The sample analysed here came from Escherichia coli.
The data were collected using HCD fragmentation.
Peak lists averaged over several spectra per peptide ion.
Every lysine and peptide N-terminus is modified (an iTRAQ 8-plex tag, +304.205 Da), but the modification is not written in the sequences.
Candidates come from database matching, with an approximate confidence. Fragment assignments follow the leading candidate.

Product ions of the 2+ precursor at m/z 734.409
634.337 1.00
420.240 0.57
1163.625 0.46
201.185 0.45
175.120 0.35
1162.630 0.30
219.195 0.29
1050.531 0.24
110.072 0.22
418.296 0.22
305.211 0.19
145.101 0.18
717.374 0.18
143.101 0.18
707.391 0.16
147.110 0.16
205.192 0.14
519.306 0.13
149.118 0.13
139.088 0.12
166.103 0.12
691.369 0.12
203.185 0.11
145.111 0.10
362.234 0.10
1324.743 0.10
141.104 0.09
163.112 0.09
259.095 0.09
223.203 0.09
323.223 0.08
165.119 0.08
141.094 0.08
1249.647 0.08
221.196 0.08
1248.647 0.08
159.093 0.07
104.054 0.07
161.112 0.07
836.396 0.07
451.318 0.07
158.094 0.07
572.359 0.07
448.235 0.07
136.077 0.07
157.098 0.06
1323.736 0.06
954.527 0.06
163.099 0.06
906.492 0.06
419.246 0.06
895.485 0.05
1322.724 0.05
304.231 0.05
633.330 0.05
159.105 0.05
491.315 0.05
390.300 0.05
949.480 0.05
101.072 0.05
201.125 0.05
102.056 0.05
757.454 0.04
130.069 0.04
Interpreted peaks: 175.120: y(1) +R; 448.235: y(3) +SW; 836.396: y(7); 949.480: y(8) +L; 1050.531: y(9) +T; 418.296: b(1) +I; 158.094: y(1)-NH3; 102.056: imm E; 159.093: imm W; 305.211: tag ion
Peptide call: ITLATSESWR
Match confidence: 90%
Close rivals: none
Formula: C58[13C]7H106N17[15N]O20 | Protein match: Single-stranded DNA-binding protein (ssb, P0AGE0) | Protein positions: 33-42 | Taxon: Escherichia coli